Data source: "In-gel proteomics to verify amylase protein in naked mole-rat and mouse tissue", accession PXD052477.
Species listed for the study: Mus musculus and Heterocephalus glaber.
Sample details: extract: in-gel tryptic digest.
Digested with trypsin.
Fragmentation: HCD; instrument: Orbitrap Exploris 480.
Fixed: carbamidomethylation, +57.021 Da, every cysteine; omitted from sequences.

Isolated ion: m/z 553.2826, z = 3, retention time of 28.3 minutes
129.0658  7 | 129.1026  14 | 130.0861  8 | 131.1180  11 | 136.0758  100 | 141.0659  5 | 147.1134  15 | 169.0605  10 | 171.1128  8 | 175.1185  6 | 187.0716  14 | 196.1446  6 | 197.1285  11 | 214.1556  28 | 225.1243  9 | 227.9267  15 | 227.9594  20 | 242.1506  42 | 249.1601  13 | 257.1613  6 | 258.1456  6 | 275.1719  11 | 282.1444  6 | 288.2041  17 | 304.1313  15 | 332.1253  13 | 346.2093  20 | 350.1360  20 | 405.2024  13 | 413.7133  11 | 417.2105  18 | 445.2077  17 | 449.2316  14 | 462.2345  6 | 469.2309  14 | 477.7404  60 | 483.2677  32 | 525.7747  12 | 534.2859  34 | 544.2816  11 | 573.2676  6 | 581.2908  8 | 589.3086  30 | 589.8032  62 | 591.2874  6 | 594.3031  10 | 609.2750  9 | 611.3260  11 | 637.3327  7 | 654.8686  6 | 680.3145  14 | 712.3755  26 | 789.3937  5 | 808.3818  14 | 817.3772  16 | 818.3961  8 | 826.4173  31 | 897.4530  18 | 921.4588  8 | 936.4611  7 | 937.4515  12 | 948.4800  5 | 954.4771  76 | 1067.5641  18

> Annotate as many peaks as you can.
147.1134 y(1), 275.1719 y(2), 346.2093 y(3), 483.2677 y(4), 611.3260 y(5), 712.3755 y(6), 826.4173 y(7), 413.7133 y(7) 2+, 897.4530 y(8), 449.2316 y(8) 2+, 954.4771 y(9), 477.7404 y(9) 2+, 1067.5641 y(10), 534.2859 y(10) 2+, 187.0716 b(2), 350.1360 b(3), 129.1026 y(1)-H2O, 130.0861 y(1)-NH3, 257.1613 y(2)-H2O, 258.1456 y(2)-NH3, 594.3031 y(5)-NH3, 405.2024 y(7)-NH3 2+, 936.4611 y(9)-H2O, 937.4515 y(9)-NH3, 469.2309 y(9)-NH3 2+, 525.7747 y(10)-NH3 2+, 589.3086 y(11)-H2O 2+, 589.8032 y(11)-NH3 2+, 169.0605 b(2)-H2O, 332.1253 b(3)-H2O, 445.2077 b(4)-H2O, 573.2676 b(5)-H2O, 129.0658 int GA, 171.1128 int IG, 214.1556 int LQ-CO, 242.1506 int LQ, 462.2345 int GYLQ, 136.0758 Y immonium

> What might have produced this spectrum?
EGYLQIGANTQHAQK (prob. 0.99)

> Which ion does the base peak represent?
That peak, m/z 136.0758, is Y immonium: the immonium ion of tyrosine.

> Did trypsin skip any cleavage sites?
Missed sites: 0.